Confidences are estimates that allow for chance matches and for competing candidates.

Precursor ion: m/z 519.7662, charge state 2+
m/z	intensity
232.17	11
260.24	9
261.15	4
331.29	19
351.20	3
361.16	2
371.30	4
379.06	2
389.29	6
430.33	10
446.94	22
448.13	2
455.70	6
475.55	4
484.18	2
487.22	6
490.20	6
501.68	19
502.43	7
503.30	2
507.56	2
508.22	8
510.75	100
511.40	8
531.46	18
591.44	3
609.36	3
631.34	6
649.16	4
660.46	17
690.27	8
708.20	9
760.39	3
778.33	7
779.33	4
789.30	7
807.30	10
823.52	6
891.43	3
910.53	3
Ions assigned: 232.17 is y2 +GR, 331.29 is y3 +V, 430.33 is y4 +V, 531.46 is y5 +T, 660.46 is y6 +E, 823.52 is y7 +Y, 910.53 is y8 +S, 379.06 is b4, 508.22 is b5 +E, 609.36 is b6 +T, 807.30 is b8 +VV, 446.94 is y8-H2O(2+), 361.16 is b4-H2O, 490.20 is b5-H2O, 690.27 is b7-H2O, 351.20 is a4, 510.75 is p-H2O(2+)
Possible peptides:
1) AGSYETVVGR (high, 99%)
Precursor mass error: +3.5 ppm | Matched intensity: 66% | Bond coverage: 7 of 9 | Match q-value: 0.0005 | Order not shown by the fragments: A1-G2, G9-R10

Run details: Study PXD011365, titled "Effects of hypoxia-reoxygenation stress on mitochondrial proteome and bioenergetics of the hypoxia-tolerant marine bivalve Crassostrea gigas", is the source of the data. Source organism: Magallana gigas. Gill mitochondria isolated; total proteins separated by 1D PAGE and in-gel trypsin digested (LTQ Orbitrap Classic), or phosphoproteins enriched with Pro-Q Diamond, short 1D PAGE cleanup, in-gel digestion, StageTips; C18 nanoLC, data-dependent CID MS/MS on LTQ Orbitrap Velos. The digestion used trypsin. Fragmentation technique: CID. Expect fragment mass errors of up to 0.5 m/z.